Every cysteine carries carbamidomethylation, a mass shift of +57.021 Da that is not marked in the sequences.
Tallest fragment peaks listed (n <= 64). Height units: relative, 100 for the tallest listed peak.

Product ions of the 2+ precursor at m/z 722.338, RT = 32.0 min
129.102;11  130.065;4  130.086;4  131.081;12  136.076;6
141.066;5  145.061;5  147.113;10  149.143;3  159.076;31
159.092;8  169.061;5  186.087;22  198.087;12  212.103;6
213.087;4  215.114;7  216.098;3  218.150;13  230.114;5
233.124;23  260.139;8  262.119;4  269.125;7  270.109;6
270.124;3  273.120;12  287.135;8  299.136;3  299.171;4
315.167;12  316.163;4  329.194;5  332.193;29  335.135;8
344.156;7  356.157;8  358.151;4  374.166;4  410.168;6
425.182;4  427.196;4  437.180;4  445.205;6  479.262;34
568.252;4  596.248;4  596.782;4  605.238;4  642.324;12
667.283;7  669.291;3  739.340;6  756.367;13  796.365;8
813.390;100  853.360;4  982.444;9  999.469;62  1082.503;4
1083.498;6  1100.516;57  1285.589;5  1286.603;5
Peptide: ASGQTWGNYFNAK (0.99)
Modifications: none
Chemical formula: C65H90N18O20
Calculated mass: 1442.6579 Da
Explained intensity: 83%
Bond coverage: 11 of 12
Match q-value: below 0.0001
Neutral mass: 1442.661 Da
Marked peaks: {"129.10": "y1-H2O", "130.09": "y1-NH3", "131.08": "a2", "136.08": "imm Y", "141.07": "b2-H2O", "145.06": "SG internal", "147.11": "y1", "159.08": "b2", "159.09": "imm W", "186.09": "GQ internal", "198.09": "b3-H2O", "212.10": "QT-H2O internal", "216.10": "b3", "218.15": "y2", "230.11": "QT internal", "262.12": "FN internal", "269.13": "GQT-H2O internal", "273.12": "SGQ internal", "287.14": "GQT internal", "315.17": "y3-NH3", "316.16": "a4", "332.19": "y3", "335.14": "GNY internal", "344.16": "b4", "358.15": "WGN internal", "374.17": "SGQT internal", "425.18": "NYF internal", "427.20": "b5-H2O", "445.21": "b5", "479.26": "y4", "642.32": "y5", "739.34": "y6-NH3", "756.37": "y6", "796.37": "y7-NH3", "813.39": "y7", "982.44": "y8-NH3", "999.47": "y8", "1082.50": "y9-H2O", "1083.50": "y9-NH3", "1100.52": "y9", "1285.59": "y11", "1286.60": "y11 M+1"}

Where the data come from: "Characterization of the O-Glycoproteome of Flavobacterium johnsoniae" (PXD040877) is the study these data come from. Sampled organism(s): Flavobacterium johnsoniae UW101. Experimental condition: strain: UW101; extract: SDS-PAGE gel bands, trypsin digest. Protease: trypsin. Mass spectrometer: Orbitrap Fusion Lumos.